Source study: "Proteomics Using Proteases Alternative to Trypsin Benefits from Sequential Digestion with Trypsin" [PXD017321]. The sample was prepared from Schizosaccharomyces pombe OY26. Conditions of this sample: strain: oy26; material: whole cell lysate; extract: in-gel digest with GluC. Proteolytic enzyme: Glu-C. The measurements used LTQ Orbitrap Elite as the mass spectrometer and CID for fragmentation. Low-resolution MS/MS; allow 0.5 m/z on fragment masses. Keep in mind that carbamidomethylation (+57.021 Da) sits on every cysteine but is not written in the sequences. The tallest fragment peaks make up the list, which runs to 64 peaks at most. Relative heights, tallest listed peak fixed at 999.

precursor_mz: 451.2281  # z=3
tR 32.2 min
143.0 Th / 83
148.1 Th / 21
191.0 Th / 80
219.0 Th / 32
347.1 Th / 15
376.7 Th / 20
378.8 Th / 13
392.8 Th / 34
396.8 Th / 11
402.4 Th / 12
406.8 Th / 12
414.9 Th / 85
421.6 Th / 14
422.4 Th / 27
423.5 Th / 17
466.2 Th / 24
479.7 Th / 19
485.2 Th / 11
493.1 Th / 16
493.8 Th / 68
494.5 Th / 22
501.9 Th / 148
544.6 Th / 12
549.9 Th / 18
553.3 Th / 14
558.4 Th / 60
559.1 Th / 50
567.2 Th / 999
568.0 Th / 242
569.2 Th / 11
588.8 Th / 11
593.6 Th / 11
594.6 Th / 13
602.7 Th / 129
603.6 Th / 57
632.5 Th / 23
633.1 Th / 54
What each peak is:
y1+	148.1
y8++	466.2
y9++	501.9
y10++	567.2
y11++	633.1
y11+++	422.4
b2+	219.0
b11++	602.7
y10-H2O++	558.4
a2+	191.0
Potential peptides: {"SMMAKAKKN(+0.98)NVE": "low, 50%", "SMMAKAKKNN(+0.98)VE": "low, 40%"}
The peaks do not settle the modification site.
Protein: Phosphoglycerate kinase (pgk1, O60101); Residues: 265-276; Taxon: Schizosaccharomyces pombe